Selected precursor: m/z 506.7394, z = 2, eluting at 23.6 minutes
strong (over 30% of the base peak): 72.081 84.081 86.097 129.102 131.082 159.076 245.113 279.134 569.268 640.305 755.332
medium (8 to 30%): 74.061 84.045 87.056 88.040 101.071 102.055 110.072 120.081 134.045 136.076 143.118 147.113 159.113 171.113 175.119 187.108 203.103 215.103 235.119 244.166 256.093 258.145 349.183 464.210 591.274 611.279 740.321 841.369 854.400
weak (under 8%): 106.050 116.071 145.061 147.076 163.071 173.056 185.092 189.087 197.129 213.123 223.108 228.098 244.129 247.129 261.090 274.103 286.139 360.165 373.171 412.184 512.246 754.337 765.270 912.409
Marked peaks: y1 at 175.119, y4 at 512.246, y5 at 569.268, y6 at 640.305, y7 at 755.332, y8 at 854.400, b2 at 159.076, b3 at 258.145, b4 at 373.171, a2 at 131.082, AVD internal at 286.139, immonium V at 72.081, immonium D at 88.040, immonium Y at 136.076
Top candidate: SAVDAGSSYR
Confidence: 99%
Calculated monoisotopic mass: 1011.4621 Da
Error: +2.1 ppm
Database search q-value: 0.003
Protein: Rootletin-like coiled-coil domain-containing protein (lfi-1, A0A5E4LWV7)
Order taken from the database: S1-A2, S7-Y9

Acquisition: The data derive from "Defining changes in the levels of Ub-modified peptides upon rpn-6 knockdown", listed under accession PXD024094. Source organism: Caenorhabditis elegans. Experimental condition: material: whole worms; genotype: wild type; time: day 5 of adulthood; extract: diGly (K-ε-GG) peptide enrichment; treatment: vector RNAi (control). Enzymatic digestion was performed using trypsin. Data were collected with HCD fragmentation on Q Exactive HF.